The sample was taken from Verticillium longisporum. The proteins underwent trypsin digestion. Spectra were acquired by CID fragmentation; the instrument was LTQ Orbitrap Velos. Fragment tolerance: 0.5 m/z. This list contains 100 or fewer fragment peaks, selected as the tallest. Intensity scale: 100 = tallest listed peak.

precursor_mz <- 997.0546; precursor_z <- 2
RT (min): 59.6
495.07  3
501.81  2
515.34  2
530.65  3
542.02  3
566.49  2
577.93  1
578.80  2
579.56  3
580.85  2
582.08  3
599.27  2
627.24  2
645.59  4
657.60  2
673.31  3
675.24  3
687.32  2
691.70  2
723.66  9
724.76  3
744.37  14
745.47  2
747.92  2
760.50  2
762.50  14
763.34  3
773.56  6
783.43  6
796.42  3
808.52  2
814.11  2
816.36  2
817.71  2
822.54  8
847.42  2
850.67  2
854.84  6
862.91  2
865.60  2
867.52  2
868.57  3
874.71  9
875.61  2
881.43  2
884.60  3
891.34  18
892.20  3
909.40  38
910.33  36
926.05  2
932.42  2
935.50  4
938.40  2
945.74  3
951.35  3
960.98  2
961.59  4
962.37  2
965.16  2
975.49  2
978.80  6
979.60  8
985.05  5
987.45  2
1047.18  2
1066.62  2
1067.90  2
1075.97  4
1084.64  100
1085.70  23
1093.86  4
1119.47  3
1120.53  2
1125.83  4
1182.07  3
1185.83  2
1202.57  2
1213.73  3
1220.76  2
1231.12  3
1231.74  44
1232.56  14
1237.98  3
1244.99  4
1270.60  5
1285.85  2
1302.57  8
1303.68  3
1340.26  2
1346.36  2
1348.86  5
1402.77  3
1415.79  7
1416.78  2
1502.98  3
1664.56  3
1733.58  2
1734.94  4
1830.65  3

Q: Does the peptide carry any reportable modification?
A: None.

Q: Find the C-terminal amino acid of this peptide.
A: K (lysine).

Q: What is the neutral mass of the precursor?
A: Computed: 1992.095 Da. Method: (m/z − 1.00728) × 2.

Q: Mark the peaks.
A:
645.59 → y6
773.56 → y7
874.71 → y8
1084.64 → y10
1231.74 → y11
1302.57 → y12
1415.79 → y13
961.59 → y17^2+
762.50 → b7
909.40 → b8
1348.86 → b12
1213.73 → y11-H2O
673.31 → b6-H2O
744.37 → b7-H2O
891.34 → b8-H2O
1402.77 → b13-NH3
745.47 → b7-H2O M+1
763.34 → b7 M+1
875.61 → y8 M+1
892.20 → b8-H2O M+1
1085.70 → y10 M+1
1232.56 → y11 M+1
1303.68 → y12 M+1
1416.78 → y13 M+1

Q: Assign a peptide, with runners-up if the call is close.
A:
  AYTLELAFPITQANTVLK | very strong

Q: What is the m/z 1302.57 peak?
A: The signal at m/z 1302.57 is annotated y12: the last 12 residues (AFPITQANTVLK), charge 1+.

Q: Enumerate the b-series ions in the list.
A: b7, b8 and b12.